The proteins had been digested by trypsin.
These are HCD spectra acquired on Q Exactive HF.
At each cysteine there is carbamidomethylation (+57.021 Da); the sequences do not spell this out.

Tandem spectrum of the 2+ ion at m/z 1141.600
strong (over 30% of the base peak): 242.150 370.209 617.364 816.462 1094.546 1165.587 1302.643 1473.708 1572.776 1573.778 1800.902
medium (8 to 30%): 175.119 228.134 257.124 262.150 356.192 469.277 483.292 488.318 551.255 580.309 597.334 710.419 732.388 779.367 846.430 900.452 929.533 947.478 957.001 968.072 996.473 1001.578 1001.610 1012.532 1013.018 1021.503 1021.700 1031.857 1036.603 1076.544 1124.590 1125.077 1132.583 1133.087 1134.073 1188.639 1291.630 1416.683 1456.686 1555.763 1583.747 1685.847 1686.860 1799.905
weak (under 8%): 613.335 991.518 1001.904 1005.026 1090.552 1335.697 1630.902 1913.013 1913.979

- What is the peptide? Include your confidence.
  * IQQINIVGNHAFTNDELISR (0.99)

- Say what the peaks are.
  y1 (175.119), IN internal (228.134), b2 (242.150), QQ internal (257.124), y2 (262.150), QIN internal (356.192), b3 (370.209), QINI internal (469.277), b4 (483.292), y4 (488.318), b5-NH3 (580.309), b5 (597.334), y5 (617.364), b6 (710.419), y6 (732.388), y7 (846.430), y16++ (900.452), y8 (947.478), y17++ (957.001), y9-H2O (1076.544), y9 (1094.546), p-H2O++ (1132.583), p-NH3++ (1133.087), y10 (1165.587), b11 (1188.639), y11 (1302.643), y12 (1416.683), y13-NH3 (1456.686), y13 (1473.708), y14 (1572.776), y14 13C (1573.778), y15 (1685.847), y15 13C (1686.860), y16 (1799.905), y16 13C (1800.902)